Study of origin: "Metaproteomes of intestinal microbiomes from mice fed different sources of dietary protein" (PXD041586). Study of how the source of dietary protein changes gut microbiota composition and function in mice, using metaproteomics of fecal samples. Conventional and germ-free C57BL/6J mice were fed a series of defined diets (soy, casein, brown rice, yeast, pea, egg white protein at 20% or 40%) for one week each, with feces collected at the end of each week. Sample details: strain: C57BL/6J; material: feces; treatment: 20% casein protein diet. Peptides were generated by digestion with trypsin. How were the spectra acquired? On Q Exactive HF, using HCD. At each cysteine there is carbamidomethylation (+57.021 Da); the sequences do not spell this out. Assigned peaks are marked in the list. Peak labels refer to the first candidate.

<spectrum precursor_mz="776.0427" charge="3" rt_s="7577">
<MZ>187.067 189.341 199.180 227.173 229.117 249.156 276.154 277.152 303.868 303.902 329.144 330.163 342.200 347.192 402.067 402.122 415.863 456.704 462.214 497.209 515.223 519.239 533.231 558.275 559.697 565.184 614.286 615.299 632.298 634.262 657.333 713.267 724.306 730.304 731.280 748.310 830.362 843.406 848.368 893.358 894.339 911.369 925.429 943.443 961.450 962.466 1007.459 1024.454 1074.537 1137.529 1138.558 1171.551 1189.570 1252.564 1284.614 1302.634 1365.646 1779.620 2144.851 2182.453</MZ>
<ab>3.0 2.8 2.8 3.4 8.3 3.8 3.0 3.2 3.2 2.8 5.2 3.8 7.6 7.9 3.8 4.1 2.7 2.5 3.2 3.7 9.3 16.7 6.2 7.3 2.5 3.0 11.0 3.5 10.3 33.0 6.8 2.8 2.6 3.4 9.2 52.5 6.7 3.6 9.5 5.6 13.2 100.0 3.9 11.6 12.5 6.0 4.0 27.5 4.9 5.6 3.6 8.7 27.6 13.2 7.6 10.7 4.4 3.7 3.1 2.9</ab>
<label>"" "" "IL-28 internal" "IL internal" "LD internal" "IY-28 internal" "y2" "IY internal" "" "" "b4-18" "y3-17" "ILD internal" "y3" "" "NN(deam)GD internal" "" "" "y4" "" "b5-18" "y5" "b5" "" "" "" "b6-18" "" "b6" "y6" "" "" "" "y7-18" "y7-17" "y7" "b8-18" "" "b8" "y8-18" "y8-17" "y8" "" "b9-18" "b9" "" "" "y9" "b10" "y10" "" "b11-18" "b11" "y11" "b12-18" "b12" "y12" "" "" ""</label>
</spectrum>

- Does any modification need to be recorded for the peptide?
  Yes, modified as follows: deamidation on N16.

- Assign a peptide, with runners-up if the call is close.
  SGTTWVSEILDLIYNN(deam)GDAEK, high

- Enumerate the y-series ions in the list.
  y2, y3, y4, y5, y6, y7, y8, y9, y10, y11 and y12.

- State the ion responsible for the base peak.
  m/z 911.369: y8, the last 8 residues (YNNGDAEK), charge 1+.

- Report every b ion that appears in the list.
  b5, b6, b8, b9, b10, b11 and b12.